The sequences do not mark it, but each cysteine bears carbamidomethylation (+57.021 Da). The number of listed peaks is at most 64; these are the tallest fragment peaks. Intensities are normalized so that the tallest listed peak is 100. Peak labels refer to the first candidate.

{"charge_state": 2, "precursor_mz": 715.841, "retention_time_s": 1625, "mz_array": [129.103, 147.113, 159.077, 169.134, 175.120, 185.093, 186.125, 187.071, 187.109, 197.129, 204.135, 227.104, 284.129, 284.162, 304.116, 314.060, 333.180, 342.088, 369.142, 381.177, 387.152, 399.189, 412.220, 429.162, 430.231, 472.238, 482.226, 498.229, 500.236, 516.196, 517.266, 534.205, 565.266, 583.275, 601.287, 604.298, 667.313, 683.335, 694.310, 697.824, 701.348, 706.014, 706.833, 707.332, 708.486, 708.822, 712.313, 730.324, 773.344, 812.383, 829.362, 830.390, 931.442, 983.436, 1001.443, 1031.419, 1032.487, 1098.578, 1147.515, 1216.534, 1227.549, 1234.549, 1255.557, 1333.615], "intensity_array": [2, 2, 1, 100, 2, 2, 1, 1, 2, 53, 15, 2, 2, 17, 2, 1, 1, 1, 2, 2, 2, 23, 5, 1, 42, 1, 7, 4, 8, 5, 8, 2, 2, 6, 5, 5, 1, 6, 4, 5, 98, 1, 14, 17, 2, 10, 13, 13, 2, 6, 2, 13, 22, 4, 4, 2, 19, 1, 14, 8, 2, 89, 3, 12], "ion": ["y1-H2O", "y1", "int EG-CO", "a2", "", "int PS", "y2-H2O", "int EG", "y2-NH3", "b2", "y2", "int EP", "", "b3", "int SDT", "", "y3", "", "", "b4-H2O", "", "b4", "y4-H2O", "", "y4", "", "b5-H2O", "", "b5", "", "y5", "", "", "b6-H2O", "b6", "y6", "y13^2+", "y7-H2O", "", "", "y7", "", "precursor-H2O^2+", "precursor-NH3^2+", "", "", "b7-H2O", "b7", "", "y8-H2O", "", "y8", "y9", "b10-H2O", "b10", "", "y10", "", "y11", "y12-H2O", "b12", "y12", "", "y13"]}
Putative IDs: {"PVSDTTEPSSPEGK": 0.99}
Modified residues: none
Theoretical neutral mass: 1429.6573 Da
Matched intensity: 92%
Backbone bonds with an ion: 13 of 13
Neutral mass: 1429.667 Da
Residues the ladder does not order: none

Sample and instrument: The sample analysed here came from Homo sapiens. Tandem mass spectra were obtained by HCD.